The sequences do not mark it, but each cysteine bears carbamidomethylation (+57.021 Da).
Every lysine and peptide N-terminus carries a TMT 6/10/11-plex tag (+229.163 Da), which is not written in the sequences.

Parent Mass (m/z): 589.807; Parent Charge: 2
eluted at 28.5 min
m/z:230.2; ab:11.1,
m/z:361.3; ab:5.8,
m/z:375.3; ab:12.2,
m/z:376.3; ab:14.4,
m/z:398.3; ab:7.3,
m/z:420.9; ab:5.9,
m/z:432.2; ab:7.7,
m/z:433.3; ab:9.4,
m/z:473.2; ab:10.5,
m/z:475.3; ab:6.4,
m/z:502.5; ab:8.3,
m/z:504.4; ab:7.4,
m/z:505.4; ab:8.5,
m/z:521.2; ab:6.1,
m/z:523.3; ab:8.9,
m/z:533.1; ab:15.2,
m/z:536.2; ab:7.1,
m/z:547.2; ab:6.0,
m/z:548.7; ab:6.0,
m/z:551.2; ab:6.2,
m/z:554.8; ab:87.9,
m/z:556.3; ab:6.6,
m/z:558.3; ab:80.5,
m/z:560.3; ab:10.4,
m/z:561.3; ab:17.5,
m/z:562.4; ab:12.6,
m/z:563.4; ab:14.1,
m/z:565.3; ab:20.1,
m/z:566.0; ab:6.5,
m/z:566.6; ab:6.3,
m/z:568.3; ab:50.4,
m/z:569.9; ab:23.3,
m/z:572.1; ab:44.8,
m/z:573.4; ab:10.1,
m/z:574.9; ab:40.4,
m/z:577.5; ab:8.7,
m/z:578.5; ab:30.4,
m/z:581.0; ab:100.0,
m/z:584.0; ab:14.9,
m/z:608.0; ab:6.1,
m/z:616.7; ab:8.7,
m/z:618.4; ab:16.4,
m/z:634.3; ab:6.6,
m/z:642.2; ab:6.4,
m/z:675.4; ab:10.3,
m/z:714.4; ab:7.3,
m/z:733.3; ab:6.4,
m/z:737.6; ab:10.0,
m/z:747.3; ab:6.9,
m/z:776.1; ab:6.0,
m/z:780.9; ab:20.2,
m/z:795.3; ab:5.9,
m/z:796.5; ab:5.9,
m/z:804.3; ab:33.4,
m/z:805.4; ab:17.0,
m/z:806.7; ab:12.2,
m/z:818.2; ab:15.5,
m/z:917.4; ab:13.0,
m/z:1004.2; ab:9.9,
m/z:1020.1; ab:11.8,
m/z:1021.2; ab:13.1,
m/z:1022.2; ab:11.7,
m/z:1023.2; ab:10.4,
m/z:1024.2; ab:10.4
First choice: MAENELSR
Posterior probability: 99%
Formula: C45[13C]4H84N13[15N]O17S; Bond coverage: 6 of 7; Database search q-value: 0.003; Precursor neutral mass: 1177.599 Da
Ion assignments: {"y(3)+": 375.3, "y(4)+": 504.4, "y(5)+": 618.4, "y(6)+": 747.3, "y(7)+": 818.2, "b(1)+": 361.3, "b(2)+": 432.2, "b(3)+": 561.3, "b(4)+": 675.4, "b(5)+": 804.3, "b(6)+": 917.4, "a(3)+": 533.1, "prec-H2O++": 581.0, "b(5)+ iso1": 805.4}

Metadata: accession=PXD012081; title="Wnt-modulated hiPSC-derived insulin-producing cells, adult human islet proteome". Origin (species): Homo sapiens. Sample details: run type: fraction series; material: hiPSC-derived pancreatic endocrine cells and adult pancreatic islets (mixed in TMT pool); extract: basic pH reversed-phase peptide fraction. The peptides result from digestion with trypsin. Instrument: Orbitrap Fusion (fragmentation by CID). Fragment masses are of low resolution, good to about 0.5 m/z.